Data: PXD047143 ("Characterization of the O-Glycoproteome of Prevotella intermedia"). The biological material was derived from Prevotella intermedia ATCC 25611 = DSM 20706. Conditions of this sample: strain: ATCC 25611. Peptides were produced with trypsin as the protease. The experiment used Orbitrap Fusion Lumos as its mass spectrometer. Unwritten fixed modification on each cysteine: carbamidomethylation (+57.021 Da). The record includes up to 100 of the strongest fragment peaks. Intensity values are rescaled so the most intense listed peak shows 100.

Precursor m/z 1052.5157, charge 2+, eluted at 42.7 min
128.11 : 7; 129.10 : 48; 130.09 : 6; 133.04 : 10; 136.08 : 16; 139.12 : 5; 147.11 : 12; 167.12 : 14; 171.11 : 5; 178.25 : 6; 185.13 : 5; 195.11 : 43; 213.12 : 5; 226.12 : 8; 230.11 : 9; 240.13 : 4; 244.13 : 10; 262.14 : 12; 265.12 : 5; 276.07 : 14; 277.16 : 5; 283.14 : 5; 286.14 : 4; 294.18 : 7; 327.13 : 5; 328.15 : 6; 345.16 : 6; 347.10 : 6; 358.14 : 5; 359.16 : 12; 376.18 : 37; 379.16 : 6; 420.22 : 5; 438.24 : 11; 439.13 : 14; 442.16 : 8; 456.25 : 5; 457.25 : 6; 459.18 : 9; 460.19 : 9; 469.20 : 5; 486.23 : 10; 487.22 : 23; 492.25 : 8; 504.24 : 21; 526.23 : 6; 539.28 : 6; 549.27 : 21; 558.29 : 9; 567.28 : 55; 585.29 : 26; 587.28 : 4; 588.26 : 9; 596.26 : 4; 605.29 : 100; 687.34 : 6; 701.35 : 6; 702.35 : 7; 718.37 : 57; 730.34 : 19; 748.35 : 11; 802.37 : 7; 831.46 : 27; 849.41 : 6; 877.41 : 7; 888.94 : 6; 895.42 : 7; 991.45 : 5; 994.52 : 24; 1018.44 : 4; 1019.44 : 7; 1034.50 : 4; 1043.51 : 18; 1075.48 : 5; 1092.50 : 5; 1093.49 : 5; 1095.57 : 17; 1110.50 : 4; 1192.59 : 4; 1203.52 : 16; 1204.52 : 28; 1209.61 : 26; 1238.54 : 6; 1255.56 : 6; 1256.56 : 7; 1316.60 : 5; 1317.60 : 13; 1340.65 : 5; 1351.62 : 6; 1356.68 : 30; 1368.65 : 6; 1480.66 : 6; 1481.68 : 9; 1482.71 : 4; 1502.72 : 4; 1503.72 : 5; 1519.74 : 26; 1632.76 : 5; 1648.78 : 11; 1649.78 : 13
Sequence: [Acetyl]-LGDKEYFNTYIITQNDK (prob. 0.85)
Calculated mass: 2103.0161 Da
Precursor error: +0.4 ppm
Intensity explained: 73%
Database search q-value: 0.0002
Order not fixed by the main ion series: L1-G2
Matched peaks: 147.11 = y1, 262.14 = y2, 376.18 = y3, 504.24 = y4, 605.29 = y5, 718.37 = y6, 831.46 = y7, 994.52 = y8, 1095.57 = y9, 1209.61 = y10, 1356.68 = y11, 1519.74 = y12, 1648.78 = y13, 888.94 = y14^2, 213.12 = b2, 328.15 = b3, 456.25 = b4, 585.29 = b5, 748.35 = b6, 895.42 = b7, 1110.50 = b9, 129.10 = y1-H2O, 130.09 = y1-NH3, 244.13 = y2-H2O, 359.16 = y3-NH3, 486.23 = y4-H2O, 487.22 = y4-NH3, 587.28 = y5-H2O, 588.26 = y5-NH3, 701.35 = y6-NH3, 539.28 = y9-H2O^2, 1192.59 = y10-NH3, 1502.72 = y12-NH3, 195.11 = b2-H2O, 438.24 = b4-H2O, 567.28 = b5-H2O, 730.34 = b6-H2O, 877.41 = b7-H2O, 991.45 = b8-H2O, 1092.50 = b9-H2O, 1093.49 = b9-NH3, 1255.56 = b10-H2O, 1256.56 = b10-NH3, 1368.65 = b11-H2O, 1482.71 = b12-NH3, 128.11 = a1, 185.13 = a2, 1043.51 = prec-H2O^2, 230.11 = internal-TQ, 265.12 = internal-TY, 277.16 = internal-YI, 358.14 = internal-QND, 379.16 = internal-NTY, 459.18 = internal-TQND, 492.25 = internal-NTYI, 526.23 = internal-YFNT, 136.08 = imm. Y, 1503.72 = y12-NH3+i, 1649.78 = y13+i